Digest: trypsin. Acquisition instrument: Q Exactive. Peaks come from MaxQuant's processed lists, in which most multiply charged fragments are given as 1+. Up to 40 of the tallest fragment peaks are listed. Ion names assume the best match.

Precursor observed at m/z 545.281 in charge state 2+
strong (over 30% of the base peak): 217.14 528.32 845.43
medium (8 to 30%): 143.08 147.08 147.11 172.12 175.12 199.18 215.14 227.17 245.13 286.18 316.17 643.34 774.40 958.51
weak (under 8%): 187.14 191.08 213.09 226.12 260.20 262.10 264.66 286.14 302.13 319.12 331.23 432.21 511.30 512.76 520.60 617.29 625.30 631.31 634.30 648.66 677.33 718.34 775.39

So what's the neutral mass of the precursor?
Take the m/z, subtract 1.00728, multiply what remains by 2, and you get 1088.547 Da.

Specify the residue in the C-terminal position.
It is arginine (R).

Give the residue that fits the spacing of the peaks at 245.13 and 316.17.
The residue matching the gap of 71.04 is alanine (A), residue mass 71.04.

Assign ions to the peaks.
| m/z | ion |
|---|---|
| 845.43 | y7 |
| 528.32 | y4 |
| 217.14 | a2 |
| 245.13 | b2 |
| 958.51 | y8 |
| 774.40 | y6 |
| 316.17 | b3 |
| 175.12 | y1 |
| 511.30 | y4-17 |
| 264.66 | y4^2 |
| 226.12 | internal PQ |
| 213.09 | internal DP |

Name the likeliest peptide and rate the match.
MIAMDPQKR (confidence 99%)

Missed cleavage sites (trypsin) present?
After K8; 1 in total.

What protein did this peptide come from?
Serine/threonine-protein kinase/endoribonuclease IRE1 (ERN1, O75460), residues 812 to 820.

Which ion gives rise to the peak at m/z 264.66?
The m/z 264.66 peak is y4^2, meaning the last 4 residues (PQKR), charge 2+.